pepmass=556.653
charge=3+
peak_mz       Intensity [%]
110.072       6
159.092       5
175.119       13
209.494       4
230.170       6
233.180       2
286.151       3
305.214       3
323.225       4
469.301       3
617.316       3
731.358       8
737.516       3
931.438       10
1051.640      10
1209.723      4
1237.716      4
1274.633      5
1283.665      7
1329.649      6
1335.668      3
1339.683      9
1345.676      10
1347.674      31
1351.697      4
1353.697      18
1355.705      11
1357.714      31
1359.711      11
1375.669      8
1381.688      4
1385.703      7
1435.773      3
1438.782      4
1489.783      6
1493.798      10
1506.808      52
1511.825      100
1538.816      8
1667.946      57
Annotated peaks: y(1) at 175.12, y(4) at 617.32, y(5) at 731.36, y(7) at 931.44, b(1) at 737.52, b(3)²⁺ at 469.30, b(4) at 1051.64, b(5) at 1237.72, y(2)-NH3 at 286.15, a(5) at 1209.72, p at 1667.95, imm. W at 159.09, whole tag at 305.21
Leading candidate: [TMTpro]-K[TMTpro]AENWQQR, 0.90
Chemical formula: C61[13C]14H120N18[15N]4O20
Monoisotopic mass: 1666.9400 Da
Intensity explained: 25%
Bond coverage: 5 of 7
Protein's organism: Python bivittatus

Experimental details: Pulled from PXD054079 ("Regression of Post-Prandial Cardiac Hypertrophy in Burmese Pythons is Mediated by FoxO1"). The material is from Python bivittatus. Sample details: material: heart ventricle tissue; mixed: pooled feeding timepoints (TMT multiplex). The peptides come from proteins digested with trypsin. Mass spectrometer: Q Exactive HF-X. Note that fragments of known charge are reported as if singly charged.